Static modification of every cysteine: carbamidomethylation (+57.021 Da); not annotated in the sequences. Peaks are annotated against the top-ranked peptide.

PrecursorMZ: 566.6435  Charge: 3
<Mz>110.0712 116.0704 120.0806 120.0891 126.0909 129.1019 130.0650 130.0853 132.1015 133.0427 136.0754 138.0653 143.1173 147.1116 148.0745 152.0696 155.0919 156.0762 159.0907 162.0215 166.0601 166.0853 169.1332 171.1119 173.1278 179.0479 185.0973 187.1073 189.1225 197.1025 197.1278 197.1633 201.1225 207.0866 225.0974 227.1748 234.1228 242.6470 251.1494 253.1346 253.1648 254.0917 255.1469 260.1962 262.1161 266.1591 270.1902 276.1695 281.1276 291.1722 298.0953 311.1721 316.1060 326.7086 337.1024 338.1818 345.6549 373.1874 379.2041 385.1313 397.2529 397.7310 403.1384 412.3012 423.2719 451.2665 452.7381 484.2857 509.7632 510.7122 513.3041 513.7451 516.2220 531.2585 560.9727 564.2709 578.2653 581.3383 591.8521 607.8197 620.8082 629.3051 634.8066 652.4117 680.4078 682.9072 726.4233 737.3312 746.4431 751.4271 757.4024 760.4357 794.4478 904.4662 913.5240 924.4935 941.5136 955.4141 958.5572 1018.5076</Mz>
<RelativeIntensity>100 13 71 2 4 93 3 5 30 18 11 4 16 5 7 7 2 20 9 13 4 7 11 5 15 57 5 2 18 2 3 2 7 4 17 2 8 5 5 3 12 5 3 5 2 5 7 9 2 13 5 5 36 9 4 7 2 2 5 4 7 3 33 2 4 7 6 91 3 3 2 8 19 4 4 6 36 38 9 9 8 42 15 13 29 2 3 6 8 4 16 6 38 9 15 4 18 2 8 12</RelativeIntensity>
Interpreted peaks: 179.0479 (y1), 316.1060 (y2), 403.1384 (y3), 516.2220 (y4), 629.3051 (y5), 757.4024 (y6), 379.2041 (y6++), 904.4662 (y7), 452.7381 (y7++), 1018.5076 (y8), 509.7632 (y8++), 607.8197 (y10++), 270.1902 (b2), 484.2857 (b4), 242.6470 (b4++), 581.3383 (b5), 291.1722 (b5++), 680.4078 (b6), 794.4478 (b7), 397.7310 (b7++), 941.5136 (b8), 591.8521 (b10++), 760.4357 (b13++), 298.0953 (y2-H2O), 385.1313 (y3-H2O), 253.1648 (b2-NH3), 924.4935 (b8-NH3), 682.9072 (b12-H2O++), 751.4271 (b13-H2O++), 652.4117 (a6), 913.5240 (a8), 169.1332 (internal PV-CO), 173.1278 (internal LS-CO), 197.1025 (internal SH-CO), 197.1278 (internal PV), 201.1225 (internal LS), 207.0866 (internal SH-H2O), 225.0974 (internal SH), 227.1748 (internal LL), 234.1228 (internal NF-CO), 262.1161 (internal NF), 276.1695 (internal FK), 311.1721 (internal PVN), 338.1818 (internal LSH), 451.2665 (internal LLSH), 110.0712 (imm(H)), 120.0806 (imm(F)), 133.0427 (imm(C(cam)))
Peptide: LRVDPVNFKLLSHC
Estimated probability: 0.99
Modified residues: only the fixed ones | Chemical formula: C76H124N22O20S | Calculated monoisotopic mass: 1696.9083 Da | Error: +0.2 ppm | Explained intensity: 65% | Residues the ladder does not order: L1-R2, V3-D4

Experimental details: The origin of the sample is Homo sapiens. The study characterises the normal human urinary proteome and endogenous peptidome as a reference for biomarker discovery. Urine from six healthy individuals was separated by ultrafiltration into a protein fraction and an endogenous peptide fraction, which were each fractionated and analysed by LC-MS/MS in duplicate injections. The sample: material: urine; clinical group: healthy; extract: endogenous peptide fraction (ultrafiltrate); fraction: fraction 7-9; method: LC-MS/MS, Q Exactive. Frag. method: HCD.